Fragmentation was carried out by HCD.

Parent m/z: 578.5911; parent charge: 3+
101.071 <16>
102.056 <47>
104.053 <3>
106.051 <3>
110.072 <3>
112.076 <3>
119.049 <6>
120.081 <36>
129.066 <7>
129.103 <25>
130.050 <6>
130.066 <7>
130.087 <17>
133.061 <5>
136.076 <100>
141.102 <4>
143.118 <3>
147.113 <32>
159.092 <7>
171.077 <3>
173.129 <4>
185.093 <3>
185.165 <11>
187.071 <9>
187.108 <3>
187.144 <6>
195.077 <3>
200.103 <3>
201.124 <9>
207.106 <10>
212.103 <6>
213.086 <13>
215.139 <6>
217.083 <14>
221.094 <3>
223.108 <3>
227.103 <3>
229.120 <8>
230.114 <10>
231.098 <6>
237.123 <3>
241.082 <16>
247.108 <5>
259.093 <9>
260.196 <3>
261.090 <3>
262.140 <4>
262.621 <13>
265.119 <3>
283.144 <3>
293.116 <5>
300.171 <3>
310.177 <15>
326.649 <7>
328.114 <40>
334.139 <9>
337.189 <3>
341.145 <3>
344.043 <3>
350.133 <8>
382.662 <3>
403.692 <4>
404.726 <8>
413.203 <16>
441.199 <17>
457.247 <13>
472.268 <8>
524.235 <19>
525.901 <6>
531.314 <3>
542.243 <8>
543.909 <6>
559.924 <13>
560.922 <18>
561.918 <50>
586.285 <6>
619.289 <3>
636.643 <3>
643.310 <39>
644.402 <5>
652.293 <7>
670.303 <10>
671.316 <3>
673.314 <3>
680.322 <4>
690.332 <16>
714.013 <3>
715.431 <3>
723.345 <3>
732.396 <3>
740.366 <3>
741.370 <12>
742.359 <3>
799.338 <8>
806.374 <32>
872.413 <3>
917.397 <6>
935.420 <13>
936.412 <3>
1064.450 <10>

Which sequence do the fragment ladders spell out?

Precursor m/z 578.5911, charge 3+, neutral mass 1732.751 Da.

y ions in order from the C-terminus, measured from water plus a proton (19.018):
y1 147.113: +128.095 = K
y2 310.177: +163.064 = Y
y3 457.247: +147.070 = F
y4 586.285: +129.038 = E
y5 643.310: +57.025 = G
y6 806.374: +163.064 = Y
y7 935.420: +129.046 = E
y8 1064.450: +129.030 = E
Going from the last y ion to the whole peptide (MH+): 669.31 = a gap, not read here

The b-ion series, read from the N-terminus, with a start of 1.007 (one proton):
b2 213.086: +212.079 = a gap (could be D + P, in either order)
b3 328.114: +115.028 = D
b4 441.199: +113.085 = L/I
b5 542.243: +101.044 = T
b6 670.303: +128.060 = Q
b7 799.338: +129.035 = E

Result: <212.079>DLTQEEYGEFYK, incomplete where a mass is shown. L = Leu or Ile.

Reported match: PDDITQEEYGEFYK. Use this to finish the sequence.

PD accounts for the 212.079 gap (calc. 212.080).
Whole peptide: calculated 1732.747 Da, measured 1732.751.

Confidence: 0.99
Explained peaks: {"101.071": "immonium Q", "102.056": "immonium E", "120.081": "immonium F", "129.103": "y1-H2O", "130.087": "y1-NH3", "136.076": "immonium Y", "147.113": "y1", "185.093": "a2", "187.071": "internal-GE", "187.144": "internal-IT-CO", "195.077": "b2-H2O", "201.124": "internal-DI-CO", "212.103": "internal-TQ-H2O", "213.086": "b2", "215.139": "internal-IT", "221.094": "internal-YG", "229.120": "internal-DI", "230.114": "internal-TQ", "231.098": "internal-EE-CO", "241.082": "internal-EE-H2O", "259.093": "internal-EE", "265.119": "internal-EY-CO", "293.116": "internal-EY", "310.177": "y2", "328.114": "b3", "334.139": "internal-GEF", "350.133": "internal-EYG", "403.692": "y6^2+", "413.203": "a4", "441.199": "b4", "457.247": "y3", "524.235": "b5-H2O", "542.243": "b5", "586.285": "y4", "643.310": "y5", "652.293": "b6-H2O", "670.303": "b6", "799.338": "b7", "806.374": "y6", "917.397": "y7-H2O", "935.420": "y7", "1064.450": "y8"}